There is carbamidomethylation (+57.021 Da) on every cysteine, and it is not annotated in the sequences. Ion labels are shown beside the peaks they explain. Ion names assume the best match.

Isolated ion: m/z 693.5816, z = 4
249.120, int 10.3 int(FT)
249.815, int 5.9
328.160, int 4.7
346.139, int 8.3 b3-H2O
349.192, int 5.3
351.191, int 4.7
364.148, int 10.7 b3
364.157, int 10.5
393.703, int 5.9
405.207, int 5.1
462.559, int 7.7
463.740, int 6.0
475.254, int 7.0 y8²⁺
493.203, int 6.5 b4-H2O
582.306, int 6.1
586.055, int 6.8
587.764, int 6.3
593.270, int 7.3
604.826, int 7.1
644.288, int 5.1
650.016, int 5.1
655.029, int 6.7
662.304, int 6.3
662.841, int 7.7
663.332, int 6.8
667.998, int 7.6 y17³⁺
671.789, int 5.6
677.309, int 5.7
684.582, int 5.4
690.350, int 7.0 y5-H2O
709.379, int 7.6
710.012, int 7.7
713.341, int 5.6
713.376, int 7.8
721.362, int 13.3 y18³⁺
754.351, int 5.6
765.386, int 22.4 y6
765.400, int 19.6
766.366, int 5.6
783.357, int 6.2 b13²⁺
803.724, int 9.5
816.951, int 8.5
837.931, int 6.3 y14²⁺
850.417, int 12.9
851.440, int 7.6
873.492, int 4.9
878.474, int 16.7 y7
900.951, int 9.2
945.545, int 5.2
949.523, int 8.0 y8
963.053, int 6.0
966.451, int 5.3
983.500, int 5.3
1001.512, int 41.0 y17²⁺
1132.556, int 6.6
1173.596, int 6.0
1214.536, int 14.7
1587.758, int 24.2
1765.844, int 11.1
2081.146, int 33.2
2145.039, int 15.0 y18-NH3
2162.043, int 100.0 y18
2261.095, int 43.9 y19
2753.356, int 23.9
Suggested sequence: DFTFVCPTELHAFQEALGEFEKR
Conf.: fairly confident
Modified residues: only the fixed ones | Chemical formula: C126H183N31O38S | Monoisotopic mass: 2770.3061 Da | Backbone bonds with an ion: 9 of 22 | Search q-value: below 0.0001 | Neutral mass: 2770.297 Da | Residues whose order the peaks leave open: D1-T3, P7-E9, L10-F13, Q14-E15, G18-R23

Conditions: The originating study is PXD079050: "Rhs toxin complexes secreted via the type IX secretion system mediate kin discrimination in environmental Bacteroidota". Derived from Chryseobacterium nematophagum. Sample conditions: material: culture supernatant (secreted proteins); genotype: wild type; time: overnight culture; extract: TCA precipitation. For digestion, trypsin was used. Data were collected on timsTOF HT.